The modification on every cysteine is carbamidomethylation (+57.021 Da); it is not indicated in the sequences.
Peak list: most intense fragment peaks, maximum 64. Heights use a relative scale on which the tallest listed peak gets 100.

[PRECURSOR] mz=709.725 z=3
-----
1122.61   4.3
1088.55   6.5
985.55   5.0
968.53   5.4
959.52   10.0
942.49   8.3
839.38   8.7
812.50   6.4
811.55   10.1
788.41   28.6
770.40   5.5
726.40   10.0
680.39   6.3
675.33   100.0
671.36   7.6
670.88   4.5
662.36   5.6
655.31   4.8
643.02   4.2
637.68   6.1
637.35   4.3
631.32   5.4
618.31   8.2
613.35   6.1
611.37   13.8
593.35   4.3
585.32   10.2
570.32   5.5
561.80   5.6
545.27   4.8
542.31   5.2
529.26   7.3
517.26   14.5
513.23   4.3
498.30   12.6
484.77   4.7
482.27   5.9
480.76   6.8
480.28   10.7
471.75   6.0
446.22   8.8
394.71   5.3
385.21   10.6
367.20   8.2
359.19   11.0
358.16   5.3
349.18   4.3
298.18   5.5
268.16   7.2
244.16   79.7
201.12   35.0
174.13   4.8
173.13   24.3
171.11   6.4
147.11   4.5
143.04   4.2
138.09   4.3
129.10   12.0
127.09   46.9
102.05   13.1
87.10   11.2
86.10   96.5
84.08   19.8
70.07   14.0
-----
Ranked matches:
1) LSPTVSIIDIEK[+43.0058]LGTASDPK, probable
PTMs: carbamylation on K12; Monoisotopic mass: 2126.1471 Da; Matched intensity: 72%; Protein's organism: Haloferax mediterranei; Order not shown by the fragments: L1-S2, T4-V5, I7-I10
Peak annotations: 70.07 [Imm-P]; 84.08 [Imm-K-NH3]; 86.10 [Imm-L/I]; 87.10 [Imm-L/I iso1]; 102.05 [Imm-E]; 129.10 [y(1)-H2O]; 147.11 [y(1)]; 173.13 [a(2)]; 201.12 [b(2)]; 244.16 [y(2)]; 298.18 [b(3)]; 358.16 [DIE internal]; 359.19 [y(3)]; 385.21 [SPTV internal]; 394.71 [y(8)^2]; 446.22 [y(4)]; 471.75 [y(9)-NH3^2]; 480.28 [b(5)-H2O]; 498.30 [b(5)]; 517.26 [y(5)]; 529.26 [DIEK[+43.0058] internal]; 585.32 [b(6)]; 611.37 [PTVSII internal]; 618.31 [y(6)]; 675.33 [y(7)]; 680.39 [b(7)-H2O]; 770.40 [y(8)-H2O]; 788.41 [y(8)]; 942.49 [b(18)^2]; 959.52 [y(9)]; 1088.55 [y(10)]

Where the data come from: Source organism: Haloferax mediterranei ATCC 33500. Digestion enzyme: trypsin. Frag. method: CID.